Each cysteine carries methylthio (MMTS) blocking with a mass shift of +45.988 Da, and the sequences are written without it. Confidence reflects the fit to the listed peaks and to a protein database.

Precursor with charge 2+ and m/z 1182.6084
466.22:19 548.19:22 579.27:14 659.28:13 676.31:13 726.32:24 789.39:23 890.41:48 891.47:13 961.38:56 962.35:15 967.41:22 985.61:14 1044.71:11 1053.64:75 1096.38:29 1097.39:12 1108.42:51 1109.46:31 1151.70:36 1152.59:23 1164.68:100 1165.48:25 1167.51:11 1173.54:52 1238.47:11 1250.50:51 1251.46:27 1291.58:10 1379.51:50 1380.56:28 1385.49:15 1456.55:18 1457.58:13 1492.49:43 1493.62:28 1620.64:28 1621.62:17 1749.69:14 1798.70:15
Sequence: (+42.01)-TDAATLEKLEAAFATLQGQESK 0.90
Molecular formula: C102H166N26O38
Error: +7.0 ppm
Matched intensity: 74%
Cleavages seen: 12 of 21
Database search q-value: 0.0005
Measured neutral mass: 2363.202 Da
Assignments: y5 = 548.19; y6 = 676.31; b7-18 = 726.32; y7 = 789.39; y8 = 890.41; y8 13C = 891.47; y9 = 961.38; y9 13C = 962.35; b9-18 = 967.41; y20^2+ = 1053.64; b10-18 = 1096.38; y10 = 1108.42; y10 13C = 1109.46; b11-18 = 1167.51; precursor-18^2+ = 1173.54; b12-18 = 1238.47; y12 = 1250.50; y12 13C = 1251.46; y13 = 1379.51; y13 13C = 1380.56; b13-18 = 1385.49; b14-18 = 1456.55; y14 = 1492.49; y14 13C = 1493.62; y15 = 1620.64; y15 13C = 1621.62; y16 = 1749.69; b17-18 = 1798.70

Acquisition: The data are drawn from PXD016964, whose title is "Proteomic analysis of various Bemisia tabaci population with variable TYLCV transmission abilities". The sample is from Bemisia tabaci. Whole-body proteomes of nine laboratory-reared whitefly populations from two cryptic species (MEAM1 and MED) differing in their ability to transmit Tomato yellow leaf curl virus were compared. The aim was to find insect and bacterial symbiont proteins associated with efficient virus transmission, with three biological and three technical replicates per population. Conditions of this sample: material: whole adult insects; medium: cotton seedlings. Proteolysis was carried out with trypsin. Acquisition was done on LTQ Orbitrap Velos. Fragment masses are of low resolution, good to about 0.5 m/z.